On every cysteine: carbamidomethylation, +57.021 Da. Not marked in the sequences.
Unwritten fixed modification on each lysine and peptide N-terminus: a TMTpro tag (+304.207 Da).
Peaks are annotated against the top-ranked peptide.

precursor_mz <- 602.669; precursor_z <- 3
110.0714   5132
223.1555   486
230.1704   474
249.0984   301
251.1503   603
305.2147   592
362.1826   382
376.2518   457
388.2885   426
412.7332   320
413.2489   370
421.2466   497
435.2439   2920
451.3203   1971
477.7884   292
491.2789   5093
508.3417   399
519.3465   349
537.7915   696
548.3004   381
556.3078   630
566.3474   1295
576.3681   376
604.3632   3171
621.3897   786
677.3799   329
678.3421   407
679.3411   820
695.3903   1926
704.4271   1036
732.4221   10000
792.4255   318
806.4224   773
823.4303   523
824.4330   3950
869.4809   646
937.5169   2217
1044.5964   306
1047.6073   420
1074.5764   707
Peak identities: {"110.0714": "imm H", "223.1555": "internal HL-CO", "251.1503": "internal HL", "305.2147": "intact tag", "376.2518": "b1", "435.2439": "b5²⁺", "451.3203": "y1", "491.2789": "b2", "537.7915": "y6²⁺", "556.3078": "b7²⁺", "566.3474": "y2", "576.3681": "a3", "604.3632": "b3", "677.3799": "y3-H2O", "678.3421": "b9²⁺", "695.3903": "y3", "704.4271": "a4", "732.4221": "b4", "806.4224": "y4-H2O", "824.4330": "y4", "869.4809": "b5", "937.5169": "y5", "1074.5764": "y6"}
Best candidate: ADIQHLEEDK 0.99
Modifications: only the fixed ones | Share of listed intensity explained: 86% | Measured neutral mass: 1804.985 Da | Residues the ladder does not order: none

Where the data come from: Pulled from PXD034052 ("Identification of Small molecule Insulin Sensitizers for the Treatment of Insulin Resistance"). Origin (species): Mus musculus. Experimental condition: multiplex: pooled TMTpro-16plex channels of mixed experimental conditions. The sample was digested using trypsin. Instrument: Orbitrap Eclipse; fragmentation: HCD.